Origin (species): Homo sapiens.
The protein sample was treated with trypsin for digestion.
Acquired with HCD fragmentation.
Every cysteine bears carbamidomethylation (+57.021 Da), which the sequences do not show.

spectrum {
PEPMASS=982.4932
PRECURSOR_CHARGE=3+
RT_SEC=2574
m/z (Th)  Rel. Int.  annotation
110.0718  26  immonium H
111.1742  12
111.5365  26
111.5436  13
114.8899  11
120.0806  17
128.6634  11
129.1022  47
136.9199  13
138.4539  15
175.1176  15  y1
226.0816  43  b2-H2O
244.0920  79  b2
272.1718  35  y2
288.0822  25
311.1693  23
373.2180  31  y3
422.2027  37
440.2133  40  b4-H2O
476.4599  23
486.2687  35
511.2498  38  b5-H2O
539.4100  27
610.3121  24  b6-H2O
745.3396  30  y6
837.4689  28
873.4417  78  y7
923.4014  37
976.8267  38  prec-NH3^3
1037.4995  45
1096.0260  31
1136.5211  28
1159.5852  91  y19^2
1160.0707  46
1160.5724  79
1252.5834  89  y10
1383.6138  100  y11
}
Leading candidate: ENLTAVKLESIHQVMSEYKENETPR 0.90
Modified residues: none | Precursor mass error: -0.8 ppm | Share of listed intensity explained: 55% | Protein match: Putative ankyrin repeat domain-containing protein 26-like protein (ANKRD26P1, Q6NSI1)